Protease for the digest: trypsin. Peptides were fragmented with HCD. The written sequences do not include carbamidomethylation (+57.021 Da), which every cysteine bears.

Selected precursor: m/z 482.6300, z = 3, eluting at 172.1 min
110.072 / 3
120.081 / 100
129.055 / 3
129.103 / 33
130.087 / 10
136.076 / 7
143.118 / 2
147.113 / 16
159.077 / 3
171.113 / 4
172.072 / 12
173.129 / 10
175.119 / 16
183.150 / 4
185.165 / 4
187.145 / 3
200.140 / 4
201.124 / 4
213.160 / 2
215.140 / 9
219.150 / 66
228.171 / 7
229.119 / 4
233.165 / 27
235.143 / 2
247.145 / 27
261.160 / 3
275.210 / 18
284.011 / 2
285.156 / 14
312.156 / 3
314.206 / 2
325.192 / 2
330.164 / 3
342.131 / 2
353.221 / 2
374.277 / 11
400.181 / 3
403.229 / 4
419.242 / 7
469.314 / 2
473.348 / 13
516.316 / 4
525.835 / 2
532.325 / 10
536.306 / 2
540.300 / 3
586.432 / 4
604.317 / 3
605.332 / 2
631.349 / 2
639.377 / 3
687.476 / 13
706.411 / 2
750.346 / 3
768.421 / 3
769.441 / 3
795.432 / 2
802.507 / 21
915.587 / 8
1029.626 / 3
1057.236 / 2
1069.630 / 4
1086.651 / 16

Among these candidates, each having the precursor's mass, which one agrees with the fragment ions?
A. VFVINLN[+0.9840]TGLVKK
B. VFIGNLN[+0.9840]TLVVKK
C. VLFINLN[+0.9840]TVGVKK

VFIGNLN[+0.9840]TLVVKK (B).

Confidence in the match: 99%
Ions assigned: [(147.113, "y1"), (275.210, "y2"), (374.277, "y3"), (473.348, "y4"), (586.432, "y5"), (687.476, "y6"), (802.507, "y7"), (915.587, "y8"), (1029.626, "y9"), (1086.651, "y10"), (247.145, "b2"), (129.103, "y1-H2O"), (130.087, "y1-NH3"), (1069.630, "y10-NH3"), (219.150, "a2"), (143.118, "int(IG-CO)"), (171.113, "int(IG)"), (172.072, "int(GN)"), (185.165, "int(LV-CO)"), (187.145, "int(TL-CO)"), (201.124, "int(LN[+0.9840]-CO)"), (213.160, "int(LV)"), (215.140, "int(TL)"), (228.171, "int(VK)"), (229.119, "int(LN[+0.9840])"), (233.165, "int(FI-CO)"), (261.160, "int(FI)"), (285.156, "int(IGN)"), (312.156, "int(LN[+0.9840]T-H2O)"), (314.206, "int(TLV)"), (330.164, "int(LN[+0.9840]T)"), (400.181, "int(GNLN[+0.9840])"), (120.081, "imm(F)")]